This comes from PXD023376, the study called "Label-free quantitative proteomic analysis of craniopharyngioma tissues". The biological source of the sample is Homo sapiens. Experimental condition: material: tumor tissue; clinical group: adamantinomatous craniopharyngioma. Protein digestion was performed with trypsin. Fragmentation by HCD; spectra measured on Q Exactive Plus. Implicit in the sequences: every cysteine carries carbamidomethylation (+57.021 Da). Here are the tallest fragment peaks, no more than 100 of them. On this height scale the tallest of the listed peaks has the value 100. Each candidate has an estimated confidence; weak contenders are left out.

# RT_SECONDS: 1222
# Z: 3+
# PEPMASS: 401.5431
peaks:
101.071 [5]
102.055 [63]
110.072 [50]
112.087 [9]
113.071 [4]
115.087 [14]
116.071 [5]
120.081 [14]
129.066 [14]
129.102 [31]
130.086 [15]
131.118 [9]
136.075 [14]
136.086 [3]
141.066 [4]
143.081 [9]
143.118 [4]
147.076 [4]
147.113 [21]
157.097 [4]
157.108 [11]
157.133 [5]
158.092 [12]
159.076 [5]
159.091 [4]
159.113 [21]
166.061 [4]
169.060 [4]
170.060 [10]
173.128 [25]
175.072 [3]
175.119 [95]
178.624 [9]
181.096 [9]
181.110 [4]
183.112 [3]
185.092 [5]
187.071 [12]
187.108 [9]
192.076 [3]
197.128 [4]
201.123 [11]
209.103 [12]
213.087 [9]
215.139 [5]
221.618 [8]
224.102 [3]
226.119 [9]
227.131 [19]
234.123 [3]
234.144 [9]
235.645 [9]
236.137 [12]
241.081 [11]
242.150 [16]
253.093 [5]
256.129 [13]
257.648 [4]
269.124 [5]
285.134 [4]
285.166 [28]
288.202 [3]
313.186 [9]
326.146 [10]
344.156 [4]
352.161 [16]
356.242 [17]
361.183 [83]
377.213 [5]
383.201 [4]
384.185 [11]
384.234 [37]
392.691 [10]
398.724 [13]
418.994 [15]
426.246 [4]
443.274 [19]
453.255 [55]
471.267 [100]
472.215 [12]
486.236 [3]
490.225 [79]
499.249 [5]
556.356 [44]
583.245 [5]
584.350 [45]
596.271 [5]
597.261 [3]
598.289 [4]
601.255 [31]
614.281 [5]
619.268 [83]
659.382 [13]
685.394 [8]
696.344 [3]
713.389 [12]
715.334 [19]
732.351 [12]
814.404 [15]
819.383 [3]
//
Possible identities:
#1 RQVSIEEGER | 99%
Modified residues: none
Molecular formula: C48H83N17O19
Monoisotopic mass: 1201.6051 Da
Mass error: +2.0 ppm
Observed mass: 1201.607 Da
Order not fixed by the main ion series: R1-Q2, G8-E9
Annotation:
175.119 → y1
361.183 → y3
181.096 → y3++
490.225 → y4
619.268 → y5
732.351 → y6
819.383 → y7
285.166 → b2
384.234 → b3
471.267 → b4
236.137 → b4++
584.350 → b5
713.389 → b6
157.108 → y1-H2O
158.092 → y1-NH3
344.156 → y3-NH3
472.215 → y4-H2O
601.255 → y5-H2O
453.255 → b4-H2O
227.131 → b4-H2O++
356.242 → a3
443.274 → a4
556.356 → a5
685.394 → a6
159.076 → internal-EG-CO
159.113 → internal-VS-CO
169.060 → internal-EG-H2O
173.128 → internal-SI-CO
183.112 → internal-SI-H2O
187.071 → internal-EG
187.108 → internal-VS
201.123 → internal-SI
101.071 → Q immonium
102.055 → E immonium
112.087 → R-NH3 immonium